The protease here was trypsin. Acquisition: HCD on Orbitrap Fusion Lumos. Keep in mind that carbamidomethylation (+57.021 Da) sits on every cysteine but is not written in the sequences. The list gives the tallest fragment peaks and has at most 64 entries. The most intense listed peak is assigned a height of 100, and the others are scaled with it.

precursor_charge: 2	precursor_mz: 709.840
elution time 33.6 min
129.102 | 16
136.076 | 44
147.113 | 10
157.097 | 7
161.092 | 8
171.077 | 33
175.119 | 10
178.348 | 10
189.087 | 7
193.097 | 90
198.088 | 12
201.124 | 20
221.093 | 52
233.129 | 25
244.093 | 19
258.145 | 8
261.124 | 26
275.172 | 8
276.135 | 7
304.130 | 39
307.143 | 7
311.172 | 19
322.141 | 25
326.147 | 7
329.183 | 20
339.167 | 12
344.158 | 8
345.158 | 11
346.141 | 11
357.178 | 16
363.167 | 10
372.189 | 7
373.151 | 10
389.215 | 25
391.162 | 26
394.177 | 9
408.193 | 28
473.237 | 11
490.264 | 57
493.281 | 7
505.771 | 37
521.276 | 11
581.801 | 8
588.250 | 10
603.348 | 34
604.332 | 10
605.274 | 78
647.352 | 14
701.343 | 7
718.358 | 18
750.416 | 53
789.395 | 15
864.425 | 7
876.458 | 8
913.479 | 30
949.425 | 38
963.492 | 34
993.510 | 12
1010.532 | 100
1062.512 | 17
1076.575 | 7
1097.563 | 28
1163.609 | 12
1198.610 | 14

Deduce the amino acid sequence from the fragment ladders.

The precursor appears at m/z 709.840 with charge 2+; its neutral mass is 1417.665 Da.

Series: y; read from: C-terminus; start: water plus a proton (19.018):
y1 147.113: +128.095 = K
y2 307.143: +160.030 = C(+57.02)
y3 394.177: +87.034 = S
y5 605.274: +211.097 = possibly N + P
y6 718.358: +113.084 = L/I
y7 789.395: +71.037 = A
y8 949.425: +160.030 = C(+57.02)
y9 1062.512: +113.087 = L/I
From the final y ion to the full peptide (MH+): 356.16 = a gap (residues unknown)

b series, N-terminal end first, starting from the mass of a proton (1.007):
b 244.093: +243.086 = possibly D + Q, or E + N, or G + W
b 357.178: +113.085 = L/I

Together the steps give [243.086]LLCAL[211.097]SCK, with each open stretch written as its mass. Any L could be I.

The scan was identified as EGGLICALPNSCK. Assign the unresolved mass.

243.086 Da is EGG, whose residues add up to 243.086.
211.097 Da is PN, whose residues add up to 211.096.
Peptide mass: 1417.669 Da (calculated).

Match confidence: 99%
Assigned peaks:
| m/z | ion |
|---|---|
| 147.11 | y1 |
| 307.14 | y2 |
| 394.18 | y3 |
| 605.27 | y5 |
| 718.36 | y6 |
| 789.40 | y7 |
| 949.43 | y8 |
| 1062.51 | y9 |
| 244.09 | b3 |
| 357.18 | b4 |
| 129.10 | y1-H2O |
| 588.25 | y5-NH3 |
| 339.17 | b4-H2O |
| 329.18 | a4 |
Probable co-eluting peptide: GYTSPYFITNQK (2+), giving b2 221.09, y2 275.17, b3 322.14, y3 389.22, y4 490.26, y5 603.35, y6 750.42, y7 913.48, y8 1010.53, y9 1097.56, y10 1198.61